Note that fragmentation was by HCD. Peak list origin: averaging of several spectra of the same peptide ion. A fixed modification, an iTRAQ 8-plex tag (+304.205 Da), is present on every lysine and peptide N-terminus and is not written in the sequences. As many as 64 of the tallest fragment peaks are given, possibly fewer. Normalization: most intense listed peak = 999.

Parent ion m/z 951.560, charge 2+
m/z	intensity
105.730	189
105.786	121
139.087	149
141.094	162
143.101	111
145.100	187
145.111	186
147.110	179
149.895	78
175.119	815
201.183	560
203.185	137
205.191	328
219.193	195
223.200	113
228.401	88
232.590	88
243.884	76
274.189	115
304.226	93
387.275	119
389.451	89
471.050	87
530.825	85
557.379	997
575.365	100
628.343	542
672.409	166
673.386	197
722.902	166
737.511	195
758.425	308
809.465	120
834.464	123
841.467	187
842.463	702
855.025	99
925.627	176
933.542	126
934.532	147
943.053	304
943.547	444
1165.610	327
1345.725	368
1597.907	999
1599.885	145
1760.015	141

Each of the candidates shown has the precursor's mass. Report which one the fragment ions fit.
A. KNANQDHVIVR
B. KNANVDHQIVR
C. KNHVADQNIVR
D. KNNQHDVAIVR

Answer: D, KNNQHDVAIVR. Count the b and y ions that match: 6 for A, 6 for B, 6 for C and 12 for D.

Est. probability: 0.99
Peaks accounted for: 175.12 y(1), 274.19 y(2), 387.28 y(3), 557.38 y(5), 672.41 y(6), 673.39 b(6)^2, 722.90 b(7)^2, 737.51 b(1), 758.43 b(8)^2, 809.47 y(7), 943.05 p-NH3^2, 943.55 p-NH3^2 isotope, 1165.61 y(10), 1345.73 b(6)